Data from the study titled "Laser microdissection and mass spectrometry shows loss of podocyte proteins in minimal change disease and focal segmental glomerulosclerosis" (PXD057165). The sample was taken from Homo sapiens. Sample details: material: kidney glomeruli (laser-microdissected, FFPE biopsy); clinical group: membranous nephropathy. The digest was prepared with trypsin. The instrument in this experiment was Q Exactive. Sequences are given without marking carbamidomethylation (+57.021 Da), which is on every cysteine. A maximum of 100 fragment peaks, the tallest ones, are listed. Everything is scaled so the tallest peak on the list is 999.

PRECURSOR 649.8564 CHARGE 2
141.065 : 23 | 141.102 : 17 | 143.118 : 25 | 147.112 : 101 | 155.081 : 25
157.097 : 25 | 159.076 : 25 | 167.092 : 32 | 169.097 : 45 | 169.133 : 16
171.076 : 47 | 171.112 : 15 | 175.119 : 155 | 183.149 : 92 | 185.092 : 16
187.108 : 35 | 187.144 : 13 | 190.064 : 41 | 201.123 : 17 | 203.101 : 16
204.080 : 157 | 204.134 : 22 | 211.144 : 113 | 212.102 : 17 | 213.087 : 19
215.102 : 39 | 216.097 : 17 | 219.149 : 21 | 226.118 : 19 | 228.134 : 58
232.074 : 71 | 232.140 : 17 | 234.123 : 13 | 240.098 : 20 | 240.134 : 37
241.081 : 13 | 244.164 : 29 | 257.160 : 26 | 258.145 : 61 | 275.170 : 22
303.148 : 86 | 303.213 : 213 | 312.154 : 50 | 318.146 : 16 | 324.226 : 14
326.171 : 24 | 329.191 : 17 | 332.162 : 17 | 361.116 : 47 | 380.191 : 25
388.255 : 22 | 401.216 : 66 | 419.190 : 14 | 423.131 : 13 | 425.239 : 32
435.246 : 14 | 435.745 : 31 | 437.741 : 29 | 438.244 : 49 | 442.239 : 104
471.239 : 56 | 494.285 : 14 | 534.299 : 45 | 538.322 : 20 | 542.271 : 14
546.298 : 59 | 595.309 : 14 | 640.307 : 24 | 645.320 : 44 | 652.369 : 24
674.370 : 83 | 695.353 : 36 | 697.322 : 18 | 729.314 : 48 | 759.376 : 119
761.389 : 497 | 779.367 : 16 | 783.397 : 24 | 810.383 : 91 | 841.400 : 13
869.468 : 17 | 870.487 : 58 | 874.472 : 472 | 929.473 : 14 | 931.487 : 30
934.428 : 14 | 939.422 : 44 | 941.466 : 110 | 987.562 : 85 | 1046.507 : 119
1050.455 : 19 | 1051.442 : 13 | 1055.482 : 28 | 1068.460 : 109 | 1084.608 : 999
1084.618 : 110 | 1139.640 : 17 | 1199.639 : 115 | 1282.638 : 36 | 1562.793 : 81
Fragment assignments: 175.119 (y(1)), 183.149 (int. PL-CO), 185.092 (int. DP-CO), 187.108 (a(2)), 201.123 (int. LS), 211.144 (int. PL), 213.087 (int. DP), 215.102 (b(2)), 216.097 (int. SQ), 303.213 (y(2)), 312.154 (b(3)), 324.226 (int. PLL), 326.171 (int. DPL), 401.216 (y(3)-NH3), 425.239 (b(4)), 437.741 (y(7)^2+), 494.285 (y(8)^2+), 534.299 (y(9)-NH3^2+), 538.322 (b(5)), 546.298 (y(4)), 761.389 (y(6)), 874.472 (y(7)), 987.562 (y(8)), 1084.608 (y(9)), 1199.639 (y(10))
Proposed peptide: VDPLLSQQDKR
Probability: 99%
PTMs: none | Elemental formula: C55H95N17O19 | Monoisotopic mass: 1297.6990 Da | Precursor error: -0.6 ppm | Bond coverage: 8 of 10 | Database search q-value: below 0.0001 | Source protein: Thrombospondin type-1 domain-containing protein 7A (THSD7A, Q9UPZ6) | Measured neutral mass: 1297.698 Da